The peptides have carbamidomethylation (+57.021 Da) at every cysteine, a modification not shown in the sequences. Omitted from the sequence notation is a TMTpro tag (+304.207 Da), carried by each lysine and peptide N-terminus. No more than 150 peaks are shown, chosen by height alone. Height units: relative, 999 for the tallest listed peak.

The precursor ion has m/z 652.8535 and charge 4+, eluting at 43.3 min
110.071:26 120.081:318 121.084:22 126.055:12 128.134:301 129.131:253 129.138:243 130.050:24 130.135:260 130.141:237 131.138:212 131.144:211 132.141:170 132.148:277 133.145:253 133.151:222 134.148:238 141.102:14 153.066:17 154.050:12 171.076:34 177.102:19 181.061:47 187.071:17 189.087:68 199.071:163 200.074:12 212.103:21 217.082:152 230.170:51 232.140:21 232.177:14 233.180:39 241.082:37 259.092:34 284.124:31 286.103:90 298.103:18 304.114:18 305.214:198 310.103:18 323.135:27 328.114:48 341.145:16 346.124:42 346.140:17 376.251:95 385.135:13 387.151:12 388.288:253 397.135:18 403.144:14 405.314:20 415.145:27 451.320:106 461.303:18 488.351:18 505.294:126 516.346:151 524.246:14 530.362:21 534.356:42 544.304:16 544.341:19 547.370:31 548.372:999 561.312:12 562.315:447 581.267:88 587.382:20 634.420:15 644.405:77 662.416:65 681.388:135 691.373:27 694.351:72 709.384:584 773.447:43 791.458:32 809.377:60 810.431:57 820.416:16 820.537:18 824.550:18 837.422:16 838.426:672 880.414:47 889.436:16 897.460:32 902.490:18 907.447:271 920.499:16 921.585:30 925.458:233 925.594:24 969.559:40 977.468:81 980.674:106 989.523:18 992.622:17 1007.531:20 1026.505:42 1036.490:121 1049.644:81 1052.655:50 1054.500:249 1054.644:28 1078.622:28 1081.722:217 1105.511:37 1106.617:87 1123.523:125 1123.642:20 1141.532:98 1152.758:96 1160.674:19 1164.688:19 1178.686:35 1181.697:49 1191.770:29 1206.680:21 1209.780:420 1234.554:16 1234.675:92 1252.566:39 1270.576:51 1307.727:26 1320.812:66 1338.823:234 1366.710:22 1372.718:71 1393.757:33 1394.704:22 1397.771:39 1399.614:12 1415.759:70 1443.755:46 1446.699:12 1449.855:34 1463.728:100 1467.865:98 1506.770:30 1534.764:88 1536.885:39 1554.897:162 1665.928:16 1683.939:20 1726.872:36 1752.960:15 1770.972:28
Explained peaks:
ion	m/z
y2	548.37
b5	838.43
b4	709.38
b3	562.32
y6	1209.78
imm(F)	120.08
reporter	128.13
reporter	132.15
b6-H2O	907.45
reporter	130.14
reporter	129.13
reporter	133.15
b7	1054.50
reporter	129.14
reporter	134.15
reporter	130.14
y7	1338.82
b6	925.46
reporter	133.15
y4	1081.72
reporter	131.14
reporter	131.14
whole tag	305.21
reporter	132.14
int(ES-H2O)	199.07
y9	1554.90
int(ES)	217.08
int(TK-H2O)	516.35
a4	681.39
b2	505.29
b8-H2O	1123.52
b7-H2O	1036.49
y3	980.67
y1	451.32
y8	1467.87
b8	1141.53
y5	1152.76
b1	376.25
int(SES-H2O)	286.10
int(ES-CO)	189.09
y7-H2O	1320.81
int(GATK)	662.42
a5	810.43
b9	1270.58
int(ESE-H2O)	328.11
int(ESE)	346.12
a7	1026.51
int(TK)	534.36
b9-H2O	1252.57
y9-H2O	1536.89
int(EE-H2O)	241.08
int(EE)	259.09
y8-H2O	1449.86
a6	897.46
y6-H2O	1191.77
y11	1770.97
b4-H2O	691.37
imm(F) M+1	121.08
y2-H2O	530.36
y10	1683.94
int(SES)	304.11
int(EG)	187.07
b5-H2O	820.42
b3-H2O	544.30
y10-H2O	1665.93
y11-H2O	1752.96
int(SEEG)	403.14
b10	1399.61
int(ES-H2O) M+1	200.07
int(EEGA)	387.15
Top hit: AEGFESESEEGATKPK, probability 99%
PTMs: only the fixed ones | Formula: C95[13C]21H185N21[15N]6O39 | Theoretical neutral mass: 2607.3850 Da | Error: -0.0 ppm | Bonds covered: 15 of 15 | Order taken from the database: none

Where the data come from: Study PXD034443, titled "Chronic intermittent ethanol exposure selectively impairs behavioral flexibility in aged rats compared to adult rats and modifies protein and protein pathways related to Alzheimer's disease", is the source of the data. Organism(s): Rattus norvegicus. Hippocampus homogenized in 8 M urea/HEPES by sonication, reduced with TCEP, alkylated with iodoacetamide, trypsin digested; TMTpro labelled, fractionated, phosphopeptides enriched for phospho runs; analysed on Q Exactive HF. Experimental condition: material: hippocampus; time: aged (70 weeks old at start); tmt mix: ethanol gavage and water gavage rats; fraction: 18. The proteins were cleaved with trypsin. Recorded on Q Exactive HF.